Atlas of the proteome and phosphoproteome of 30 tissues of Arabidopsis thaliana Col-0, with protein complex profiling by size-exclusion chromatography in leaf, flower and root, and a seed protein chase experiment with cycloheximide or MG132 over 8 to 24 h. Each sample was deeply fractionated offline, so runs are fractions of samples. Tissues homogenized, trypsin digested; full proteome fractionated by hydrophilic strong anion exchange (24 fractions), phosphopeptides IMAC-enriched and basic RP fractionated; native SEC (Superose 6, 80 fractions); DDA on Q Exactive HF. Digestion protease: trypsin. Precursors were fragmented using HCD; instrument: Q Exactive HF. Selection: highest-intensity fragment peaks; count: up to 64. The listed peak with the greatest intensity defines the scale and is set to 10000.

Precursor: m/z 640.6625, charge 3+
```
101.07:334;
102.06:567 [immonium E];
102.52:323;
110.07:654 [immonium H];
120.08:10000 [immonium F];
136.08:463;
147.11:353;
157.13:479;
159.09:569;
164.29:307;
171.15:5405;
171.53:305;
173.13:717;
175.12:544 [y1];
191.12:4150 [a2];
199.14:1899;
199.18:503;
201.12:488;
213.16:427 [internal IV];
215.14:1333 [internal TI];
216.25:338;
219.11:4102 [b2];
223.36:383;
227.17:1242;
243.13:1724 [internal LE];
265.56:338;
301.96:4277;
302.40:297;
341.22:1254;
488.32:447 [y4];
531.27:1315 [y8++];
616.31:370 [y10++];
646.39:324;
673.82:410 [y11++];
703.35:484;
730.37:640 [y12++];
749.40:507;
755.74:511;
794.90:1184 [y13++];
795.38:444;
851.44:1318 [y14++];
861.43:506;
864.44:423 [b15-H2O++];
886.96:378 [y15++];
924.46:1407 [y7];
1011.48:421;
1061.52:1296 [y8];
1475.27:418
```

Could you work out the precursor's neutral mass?
1918.966 Da, from (m/z − 1.00728) × 3.

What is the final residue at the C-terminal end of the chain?
R, arginine.

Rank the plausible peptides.
1. FALELDGLHC[Carbamidomethyl]FETIVR | 0.99

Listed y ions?
y1, y4, y7, y8, y10, y11, y12, y13, y14 and y15.

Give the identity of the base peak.
The peak at m/z 120.08 is the ion immonium F, which here means the immonium ion of phenylalanine.

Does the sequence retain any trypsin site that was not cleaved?
Zero missed sites.

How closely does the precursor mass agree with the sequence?
Compared with the calculated m/z (640.6610), the error amounts to +2.4 ppm.